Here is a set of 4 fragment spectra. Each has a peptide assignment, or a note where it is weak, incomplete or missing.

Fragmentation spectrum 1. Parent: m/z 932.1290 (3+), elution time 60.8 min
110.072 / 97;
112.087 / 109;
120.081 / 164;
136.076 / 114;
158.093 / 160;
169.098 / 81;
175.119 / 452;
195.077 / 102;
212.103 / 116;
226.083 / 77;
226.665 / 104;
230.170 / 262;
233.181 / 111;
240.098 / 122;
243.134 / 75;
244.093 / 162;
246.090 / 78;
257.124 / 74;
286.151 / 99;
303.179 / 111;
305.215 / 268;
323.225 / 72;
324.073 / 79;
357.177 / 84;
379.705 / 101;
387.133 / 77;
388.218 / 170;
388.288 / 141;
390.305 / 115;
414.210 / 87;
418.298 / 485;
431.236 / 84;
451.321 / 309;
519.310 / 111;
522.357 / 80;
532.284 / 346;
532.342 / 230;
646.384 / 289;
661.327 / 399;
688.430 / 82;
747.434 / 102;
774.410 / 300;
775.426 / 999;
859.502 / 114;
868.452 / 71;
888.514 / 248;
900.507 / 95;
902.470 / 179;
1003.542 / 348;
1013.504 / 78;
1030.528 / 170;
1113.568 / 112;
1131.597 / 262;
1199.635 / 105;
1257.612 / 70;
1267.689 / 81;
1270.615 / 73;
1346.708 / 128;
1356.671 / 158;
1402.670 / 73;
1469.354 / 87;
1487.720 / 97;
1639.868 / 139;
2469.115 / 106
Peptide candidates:
* (tmtpro)-INNEIDQLM(ox)NQMQQIETQQR, uncertain, 55%
* (tmtpro)-INNEIDQLMNQM(ox)QQIETQQR, uncertain, 40%
The fragments leave the site open.
Assignments (best match): y1 at 175.12 | y2 at 303.18 | y3 at 431.24 | y4 at 532.28 | y5 at 661.33 | y6 at 774.41 | y7 at 902.47 | y8 at 1030.53 | b1 at 418.30 | b2 at 532.34 | b3 at 646.38 | b4 at 775.43 | b5 at 888.51 | b6 at 1003.54 | b7 at 1131.60 | y1-NH3 at 158.09 | y2-NH3 at 286.15 | y3-NH3 at 414.21 | y8-NH3 at 1013.50 | a1 at 390.31 | a4 at 747.43 | int NE-H2O at 226.08 | int EI at 243.13 | int NE at 244.09 | int QQ at 257.12 | int NEI at 357.18 | imm. R-NH3 at 112.09 | cleaved tag at 305.22

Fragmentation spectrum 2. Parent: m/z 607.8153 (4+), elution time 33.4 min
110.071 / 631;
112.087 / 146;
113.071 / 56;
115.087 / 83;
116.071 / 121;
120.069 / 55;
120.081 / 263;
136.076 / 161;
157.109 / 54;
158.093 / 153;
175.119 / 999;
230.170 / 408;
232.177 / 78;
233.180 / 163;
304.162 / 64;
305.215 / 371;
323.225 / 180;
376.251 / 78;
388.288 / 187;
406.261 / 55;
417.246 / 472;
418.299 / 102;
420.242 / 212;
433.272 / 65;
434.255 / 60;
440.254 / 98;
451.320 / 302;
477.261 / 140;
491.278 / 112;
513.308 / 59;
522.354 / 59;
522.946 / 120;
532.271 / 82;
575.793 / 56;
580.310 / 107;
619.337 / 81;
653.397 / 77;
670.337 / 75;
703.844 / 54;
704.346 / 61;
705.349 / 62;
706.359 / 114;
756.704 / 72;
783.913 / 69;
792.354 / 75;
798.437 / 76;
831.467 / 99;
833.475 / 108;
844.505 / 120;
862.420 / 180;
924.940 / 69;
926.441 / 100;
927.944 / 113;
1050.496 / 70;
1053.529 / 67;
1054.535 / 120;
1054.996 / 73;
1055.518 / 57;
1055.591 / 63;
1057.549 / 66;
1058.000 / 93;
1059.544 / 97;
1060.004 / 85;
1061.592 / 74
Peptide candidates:
* (tmtpro)-DAQQDARDK(tmtpro)MEDIER, secure, 99%
Assignments: y1 at 175.12 | y2 at 304.16 | y3 at 417.25 | y4 at 532.27 | y6 at 792.35 | y10++ at 783.91 | y10+++ at 522.95 | b1 at 420.24 | b2 at 491.28 | b3 at 619.34 | b5 at 862.42 | y1-H2O at 157.11 | y1-NH3 at 158.09 | b13-NH3++ at 1054.54 | imm. R-NH3 at 112.09 | cleaved tag at 305.22

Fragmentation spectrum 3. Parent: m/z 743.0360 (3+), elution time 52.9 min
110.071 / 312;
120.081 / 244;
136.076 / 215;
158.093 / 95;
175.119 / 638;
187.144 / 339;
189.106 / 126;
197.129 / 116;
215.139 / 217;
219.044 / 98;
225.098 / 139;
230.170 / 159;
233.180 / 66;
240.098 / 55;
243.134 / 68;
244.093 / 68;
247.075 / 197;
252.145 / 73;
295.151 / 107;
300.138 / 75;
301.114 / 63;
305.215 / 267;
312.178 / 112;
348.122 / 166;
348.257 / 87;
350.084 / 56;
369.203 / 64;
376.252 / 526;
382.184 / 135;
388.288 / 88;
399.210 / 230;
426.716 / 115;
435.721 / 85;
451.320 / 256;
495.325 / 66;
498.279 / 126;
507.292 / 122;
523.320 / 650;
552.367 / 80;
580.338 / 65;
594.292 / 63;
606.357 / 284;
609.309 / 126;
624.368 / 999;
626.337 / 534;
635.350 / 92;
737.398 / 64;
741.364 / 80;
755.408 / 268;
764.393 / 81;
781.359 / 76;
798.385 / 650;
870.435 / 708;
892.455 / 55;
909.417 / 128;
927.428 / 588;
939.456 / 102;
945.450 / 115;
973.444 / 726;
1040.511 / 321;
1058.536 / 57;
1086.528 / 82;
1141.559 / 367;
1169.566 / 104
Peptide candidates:
* (tmtpro)-AFTMDCITLEGDQVSHR, secure, 99%
Assignments: y1 at 175.12 | y2 at 312.18 | y3 at 399.21 | y4 at 498.28 | y5 at 626.34 | y6 at 741.36 | y7 at 798.39 | y8 at 927.43 | y9 at 1040.51 | y10 at 1141.56 | b1 at 376.25 | b2 at 523.32 | b3 at 624.37 | b4 at 755.41 | b5 at 870.44 | b6 at 973.44 | b7 at 1086.53 | y1-NH3 at 158.09 | y2-NH3 at 295.15 | y3-NH3 at 382.18 | y5-NH3 at 609.31 | y7-NH3 at 781.36 | y8-H2O at 909.42 | b3-H2O at 606.36 | b4-H2O at 737.40 | b8-H2O at 1169.57 | a1 at 348.26 | a2 at 495.33 | a6 at 945.45 | a7 at 1058.54 | int IT-CO at 187.14 | int IT-H2O at 197.13 | int IT at 215.14 | int DC at 219.04 | int SH at 225.10 | int LE at 243.13 | int DQ at 244.09 | int MD at 247.08 | int GDQ at 301.11 | int TMD at 348.12 | int MDC at 350.08 | imm. H at 110.07 | imm. F at 120.08 | cleaved tag at 305.22

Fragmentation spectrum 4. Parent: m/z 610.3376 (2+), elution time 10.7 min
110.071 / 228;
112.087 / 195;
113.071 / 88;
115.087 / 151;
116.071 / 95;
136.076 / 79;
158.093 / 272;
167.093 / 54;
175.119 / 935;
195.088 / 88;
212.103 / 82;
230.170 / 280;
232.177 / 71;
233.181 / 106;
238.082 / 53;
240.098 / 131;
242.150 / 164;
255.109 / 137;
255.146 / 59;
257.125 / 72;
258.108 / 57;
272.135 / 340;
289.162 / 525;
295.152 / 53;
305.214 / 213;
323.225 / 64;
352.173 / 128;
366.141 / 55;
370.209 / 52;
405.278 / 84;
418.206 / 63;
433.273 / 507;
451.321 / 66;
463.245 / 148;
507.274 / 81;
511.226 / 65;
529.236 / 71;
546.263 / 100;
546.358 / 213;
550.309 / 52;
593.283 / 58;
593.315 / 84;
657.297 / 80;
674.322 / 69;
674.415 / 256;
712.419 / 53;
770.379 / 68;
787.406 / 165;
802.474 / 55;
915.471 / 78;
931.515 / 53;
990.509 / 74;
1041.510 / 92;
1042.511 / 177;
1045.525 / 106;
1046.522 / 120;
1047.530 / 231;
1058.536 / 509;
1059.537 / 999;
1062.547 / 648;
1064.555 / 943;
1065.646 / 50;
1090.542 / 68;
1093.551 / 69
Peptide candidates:
* (tmtpro)-QLQQENR, secure, 99%
Assignments: y1 at 175.12 | y2 at 289.16 | y3 at 418.21 | y4 at 546.26 | y5 at 674.32 | y6 at 787.41 | b1 at 433.27 | b2 at 546.36 | b3 at 674.42 | b4 at 802.47 | b5 at 931.52 | y1-NH3 at 158.09 | y2-NH3 at 272.14 | y4-NH3 at 529.24 | y5-NH3 at 657.30 | y6-NH3 at 770.38 | a1 at 405.28 | int LQQ at 370.21 | imm. R-NH3 at 112.09 | cleaved tag at 305.21

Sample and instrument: The biological source of the sample is Homo sapiens. Conditions of this sample: strain: LNCaP; material: nuclear lysate. Digestion protease: trypsin. Setup: Orbitrap Exploris 480, HCD.